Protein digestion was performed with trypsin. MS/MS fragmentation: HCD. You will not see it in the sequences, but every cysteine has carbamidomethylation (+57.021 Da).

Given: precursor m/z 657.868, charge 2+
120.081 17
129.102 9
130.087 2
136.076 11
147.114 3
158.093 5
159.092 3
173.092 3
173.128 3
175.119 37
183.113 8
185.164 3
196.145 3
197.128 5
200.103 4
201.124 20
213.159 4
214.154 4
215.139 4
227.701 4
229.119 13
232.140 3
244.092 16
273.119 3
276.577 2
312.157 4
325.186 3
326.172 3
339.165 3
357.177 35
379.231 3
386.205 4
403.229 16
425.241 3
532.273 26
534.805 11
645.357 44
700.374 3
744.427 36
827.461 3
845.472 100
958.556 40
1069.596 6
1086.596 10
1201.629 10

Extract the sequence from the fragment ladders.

Precursor at m/z 657.868 and 2+, hence neutral mass 1313.721 Da.

y-ion series, C-terminus onward, starting at 19.018 (water plus a proton):
y1 175.119: +156.101 = R
y3 403.229: +228.110 = perhaps D + L/I, or E + V, or M + P (order unknown)
y4 532.273: +129.044 = E
y5 645.357: +113.084 = L/I
y6 744.427: +99.070 = V
y7 845.472: +101.045 = T
y8 958.556: +113.084 = L/I
y10 1201.629: +243.073 = perhaps D + Q, or E + N (order unknown)
The last y ion falls 113.10 short of MH+, which corresponds to L/I

Take a proton (1.007) as the start and read the b series from the N-terminus:
b2 229.119: +228.112 = perhaps D + L/I, or E + V, or M + P (order unknown)
b3 357.177: +128.058 = Q

Across the two ladders, b 229.119 to the complement of y 1201.629: 115.01 = D

Reading, N- to C-terminus: LDQLTVLE<228.110>R (unresolved stretches are given as masses). Any L could be I.

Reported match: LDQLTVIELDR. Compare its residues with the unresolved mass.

Gap 228.110 -> LD (228.111)
Whole peptide: calculated 1313.719 Da, measured 1313.721.

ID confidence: almost certain
Annotation: y7 at 845.47, y5 at 645.36, y8 at 958.56, y1 at 175.12, y6 at 744.43, b3 at 357.18, y4 at 532.27, a2 at 201.12, internal-DQ at 244.09, y3 at 403.23, b2 at 229.12, y9-H2O++ at 534.81, y10 at 1201.63, y9-NH3 at 1069.60, y1-NH3 at 158.09, internal-LT-H2O at 197.13, internal-LT at 215.14, internal-VI at 213.16, y3-NH3 at 386.21, y7-H2O at 827.46, b3-H2O at 339.17, internal-VI-CO at 185.16, y2-NH3 at 273.12